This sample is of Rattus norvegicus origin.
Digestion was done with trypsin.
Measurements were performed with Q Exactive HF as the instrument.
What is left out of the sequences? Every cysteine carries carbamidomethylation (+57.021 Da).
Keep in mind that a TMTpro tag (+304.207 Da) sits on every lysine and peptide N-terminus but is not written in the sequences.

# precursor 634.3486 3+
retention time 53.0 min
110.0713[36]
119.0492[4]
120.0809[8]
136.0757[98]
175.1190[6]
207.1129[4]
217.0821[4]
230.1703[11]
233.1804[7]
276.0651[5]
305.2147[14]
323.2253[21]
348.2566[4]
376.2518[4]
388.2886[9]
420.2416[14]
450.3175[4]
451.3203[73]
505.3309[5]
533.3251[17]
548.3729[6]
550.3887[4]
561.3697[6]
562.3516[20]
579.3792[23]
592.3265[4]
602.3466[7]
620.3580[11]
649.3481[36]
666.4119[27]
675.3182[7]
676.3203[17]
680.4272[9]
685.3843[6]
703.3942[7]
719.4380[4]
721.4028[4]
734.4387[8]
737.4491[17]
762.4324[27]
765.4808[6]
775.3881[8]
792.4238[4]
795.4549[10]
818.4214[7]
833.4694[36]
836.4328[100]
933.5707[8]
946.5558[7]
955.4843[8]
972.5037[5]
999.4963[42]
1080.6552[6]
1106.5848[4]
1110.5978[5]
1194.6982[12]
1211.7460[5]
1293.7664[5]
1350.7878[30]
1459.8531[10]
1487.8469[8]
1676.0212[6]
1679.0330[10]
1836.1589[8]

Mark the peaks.
- y1, 451.32
- y2, 579.38
- y3, 680.43
- y4, 795.45
- y5, 955.48
- b1, 376.25
- b3, 592.33
- b4, 649.35
- b5, 762.43
- b6, 833.47
- b7, 946.56
- b8, 1106.58
- y2-H2O, 561.37
- y2-NH3, 562.35
- a1, 348.26
- a5, 734.44
- whole tag, 305.21

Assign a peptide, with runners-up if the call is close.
{"ASEGIALCDTQK": 0.99}

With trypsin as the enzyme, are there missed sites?
Missed sites: 0.

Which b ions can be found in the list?
b1, b3, b4, b5, b6, b7 and b8.

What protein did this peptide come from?
12S rRNA N(4)-cytidine methyltransferase METTL15 (Mettl15, A6HNZ7), residues 45 to 56.